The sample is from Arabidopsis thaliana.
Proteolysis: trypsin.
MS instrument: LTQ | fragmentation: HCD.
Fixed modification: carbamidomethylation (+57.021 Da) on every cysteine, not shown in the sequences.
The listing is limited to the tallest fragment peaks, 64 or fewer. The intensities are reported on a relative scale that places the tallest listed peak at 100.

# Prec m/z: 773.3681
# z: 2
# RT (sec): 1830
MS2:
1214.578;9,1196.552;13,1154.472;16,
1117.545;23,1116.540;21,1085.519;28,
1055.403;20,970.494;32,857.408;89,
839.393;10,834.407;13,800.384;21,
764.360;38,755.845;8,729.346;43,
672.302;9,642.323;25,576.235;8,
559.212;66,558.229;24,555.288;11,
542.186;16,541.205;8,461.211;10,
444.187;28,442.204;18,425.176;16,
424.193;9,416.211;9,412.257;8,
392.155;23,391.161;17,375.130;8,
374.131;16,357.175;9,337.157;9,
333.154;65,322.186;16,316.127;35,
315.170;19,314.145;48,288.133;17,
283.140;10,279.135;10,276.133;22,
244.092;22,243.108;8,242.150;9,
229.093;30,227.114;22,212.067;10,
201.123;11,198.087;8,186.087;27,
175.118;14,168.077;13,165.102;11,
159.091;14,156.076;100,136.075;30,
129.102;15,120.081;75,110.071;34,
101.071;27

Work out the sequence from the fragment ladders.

The precursor sits at m/z 773.3681 with charge 2+, so the neutral mass is 1544.722 Da.

Reading from the C-terminal end, the y series starts at water plus a proton (19.018):
y1 156.076: +137.058 = H
y2 227.114: +71.038 = A
y3 314.145: +87.031 = S
y4 442.204: +128.059 = Q
y5 555.288: +113.084 = L/I
y6 642.323: +87.035 = S
y7 729.346: +87.023 = S
y8 800.384: +71.038 = A
y9 857.408: +57.024 = G
y10 970.494: +113.086 = L/I
y11 1085.519: +115.025 = D
Last y ion to MH+: 460.21 = a stretch of undetermined residues

Reading from the N-terminal end, the b series starts at a proton (1.007):
b2 186.087: +185.080 = a gap that fits A + N, or G + Q (order open)
b3 333.154: +147.067 = F
b4 461.211: +128.057 = Q
b5 576.235: +115.024 = D

What the steps support is <gap 185.080>FQDLGASSLQSAH; they leave the rest open. Any L could be I.

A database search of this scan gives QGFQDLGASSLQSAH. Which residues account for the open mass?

185.080 = QG (calculated 185.080)
The whole peptide comes to 1544.722 Da, against 1544.722 measured.

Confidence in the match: firm, 99%
Interpreted peaks: 101.071 (a1); 110.071 (imm. H); 120.081 (imm. F); 156.076 (y1); 168.077 (b2-H2O); 186.087 (b2); 201.123 (internal SL); 227.114 (y2); 242.150 (internal LQ); 244.092 (internal QD); 276.133 (internal FQ); 314.145 (y3); 316.127 (b3-NH3); 333.154 (b3); 357.175 (internal QDL); 391.161 (internal FQD); 416.211 (internal SSLQ); 424.193 (y4-H2O); 425.176 (y4-NH3); 442.204 (y4); 444.187 (b4-NH3); 461.211 (b4); 555.288 (y5); 558.229 (b5-H2O); 559.212 (b5-NH3); 576.235 (b5); 642.323 (y6); 672.302 (b6-NH3); 729.346 (y7); 764.360 (prec-H2O++); 800.384 (y8); 839.393 (y9-H2O); 857.408 (y9); 970.494 (y10); 1085.519 (y11); 1196.552 (y12-NH3); 1214.578 (b12-H2O)